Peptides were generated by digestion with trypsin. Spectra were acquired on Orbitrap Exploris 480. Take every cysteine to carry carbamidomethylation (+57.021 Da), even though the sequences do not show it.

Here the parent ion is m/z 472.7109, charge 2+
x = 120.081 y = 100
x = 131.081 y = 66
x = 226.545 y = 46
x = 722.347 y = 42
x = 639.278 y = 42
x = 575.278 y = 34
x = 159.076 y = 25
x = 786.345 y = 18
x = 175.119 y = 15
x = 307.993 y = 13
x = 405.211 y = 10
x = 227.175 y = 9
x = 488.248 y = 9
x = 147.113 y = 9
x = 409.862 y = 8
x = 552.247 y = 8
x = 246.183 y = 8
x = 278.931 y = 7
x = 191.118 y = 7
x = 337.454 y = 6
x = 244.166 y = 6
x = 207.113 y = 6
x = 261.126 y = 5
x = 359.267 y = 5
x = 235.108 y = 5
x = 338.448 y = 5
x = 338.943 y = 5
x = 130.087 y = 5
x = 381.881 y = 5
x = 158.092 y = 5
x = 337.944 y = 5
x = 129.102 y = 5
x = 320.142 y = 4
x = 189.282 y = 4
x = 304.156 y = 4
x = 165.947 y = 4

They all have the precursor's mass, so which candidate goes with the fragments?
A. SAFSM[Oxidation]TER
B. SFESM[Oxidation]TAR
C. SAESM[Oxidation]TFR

A, which is SAFSM[Oxidation]TER.

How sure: firm, 99%
Fragment assignments:
120.081 → imm. F
131.081 → a(2)
158.092 → y(1)-NH3
159.076 → b(2)
175.119 → y(1)
207.113 → internal FS-CO
235.108 → internal FS
320.142 → y(5)++
405.211 → y(3)
488.248 → y(4)-CH4SO
552.247 → y(4)
575.278 → y(5)-CH4SO
639.278 → y(5)
722.347 → y(6)-CH4SO
786.345 → y(6)